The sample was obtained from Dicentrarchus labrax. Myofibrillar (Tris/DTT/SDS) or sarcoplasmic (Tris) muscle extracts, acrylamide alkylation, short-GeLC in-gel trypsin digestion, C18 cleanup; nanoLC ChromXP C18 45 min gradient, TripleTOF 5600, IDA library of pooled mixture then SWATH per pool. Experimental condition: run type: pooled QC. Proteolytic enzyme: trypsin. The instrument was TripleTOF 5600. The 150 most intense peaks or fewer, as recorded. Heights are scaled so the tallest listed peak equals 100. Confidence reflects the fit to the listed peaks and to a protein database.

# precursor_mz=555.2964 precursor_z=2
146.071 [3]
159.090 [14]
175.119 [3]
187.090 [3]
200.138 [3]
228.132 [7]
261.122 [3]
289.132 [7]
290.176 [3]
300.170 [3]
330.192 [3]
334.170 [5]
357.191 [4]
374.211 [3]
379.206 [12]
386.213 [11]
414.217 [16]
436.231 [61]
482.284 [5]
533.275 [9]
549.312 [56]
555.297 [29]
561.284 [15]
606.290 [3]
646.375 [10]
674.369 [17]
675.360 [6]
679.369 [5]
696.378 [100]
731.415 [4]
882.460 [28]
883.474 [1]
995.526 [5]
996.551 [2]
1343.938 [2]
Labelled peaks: y1 +R (175.119), y3 +FG (379.206), y4 +G (436.231), y5 +L (549.312), y6 +F (696.378), y7 +W (882.460), y8 +L (995.526), b3 +GGL (228.132), b4 +W (414.217), b5 +F (561.284), b6 +L (674.369), y6-NH3 (679.369), a3 (200.138), precursor(2+) (555.297), int. LW (300.170), int. GLW (357.191), imm. W (159.090)
Best hit: GGLWFLGFGR
Match probability: 99%
Modified residues: none
Chemical formula: C55H76N14O11
Precursor mass error: -3.2 ppm
Share of listed intensity explained: 82%
Backbone bonds with an ion: 7 of 9
Protein match: NADH dehydrogenase [ubiquinone] flavoprotein 1, mitochondrial (ndufv1, A0A8C4F925)
Residues: 269-278
Species: Dicentrarchus labrax
Order taken from the database: F8-G9